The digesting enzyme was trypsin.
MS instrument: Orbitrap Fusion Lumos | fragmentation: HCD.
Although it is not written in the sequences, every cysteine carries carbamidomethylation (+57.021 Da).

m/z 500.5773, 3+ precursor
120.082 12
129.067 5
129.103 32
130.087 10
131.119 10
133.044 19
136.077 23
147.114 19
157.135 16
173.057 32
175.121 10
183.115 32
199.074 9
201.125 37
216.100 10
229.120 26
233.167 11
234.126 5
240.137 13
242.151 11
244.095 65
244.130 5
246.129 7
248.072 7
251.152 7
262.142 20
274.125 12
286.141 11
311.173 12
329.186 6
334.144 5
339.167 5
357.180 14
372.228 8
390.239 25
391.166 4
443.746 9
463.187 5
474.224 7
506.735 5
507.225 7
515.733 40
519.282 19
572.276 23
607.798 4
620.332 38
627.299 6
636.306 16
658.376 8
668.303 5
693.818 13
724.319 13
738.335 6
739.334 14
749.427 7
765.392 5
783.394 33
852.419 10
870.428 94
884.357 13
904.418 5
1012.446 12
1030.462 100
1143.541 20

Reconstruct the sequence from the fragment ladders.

The precursor ion at m/z 500.5773 carries charge 3+, so its neutral mass is 1498.710 Da.

y series (read from the C-terminus; start 19.018, water plus a proton):
y1 147.114: +128.096 = K
y2 262.142: +115.028 = D
y3 390.239: +128.097 = K
y4 519.282: +129.043 = E
y5 620.332: +101.050 = T
y6 783.394: +163.062 = Y
y7 870.428: +87.034 = S
y8 1030.462: +160.034 = C(+57.02)
y9 1143.541: +113.079 = L/I
From the last y ion to the whole peptide (MH+): 356.18 = a gap, left open

b series read N-terminus first; origin at a proton (1.007):
b2 229.120: +228.113 = possibly D + L/I, or E + V, or M + P (order not shown)
b3 286.141: +57.021 = G
b4 357.180: +71.039 = A

Together the steps give [228.113]GALCSYTEKDK, with each open stretch written as its mass. L is written for L/I.

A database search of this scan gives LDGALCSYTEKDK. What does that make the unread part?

228.113 = LD (calculated 228.111)
Its calculated mass is 1498.697 Da, and the precursor gives 1498.710.

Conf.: almost certain
Ions assigned: 147.114: y1, 262.142: y2, 390.239: y3, 519.282: y4, 620.332: y5, 783.394: y6, 870.428: y7, 1030.462: y8, 515.733: y8(2+), 1143.541: y9, 572.276: y9(2+), 607.798: y10(2+), 636.306: y11(2+), 693.818: y12(2+), 229.120: b2, 286.141: b3, 357.180: b4, 129.103: y1-H2O, 130.087: y1-NH3, 244.130: y2-H2O, 372.228: y3-H2O, 765.392: y6-H2O, 852.419: y7-H2O, 1012.446: y8-H2O, 507.225: y8-NH3(2+), 627.299: y11-H2O(2+), 339.167: b4-H2O, 668.303: b12-H2O(2+), 201.125: a2, 329.186: a4, 129.067: int(GA), 173.057: int(DG), 242.151: int(GAL), 244.095: int(DGA), 246.129: int(LC-CO), 248.072: int(CS), 274.125: int(LC), 474.224: int(TEKD), 133.044: immonium C(cam), 136.077: immonium Y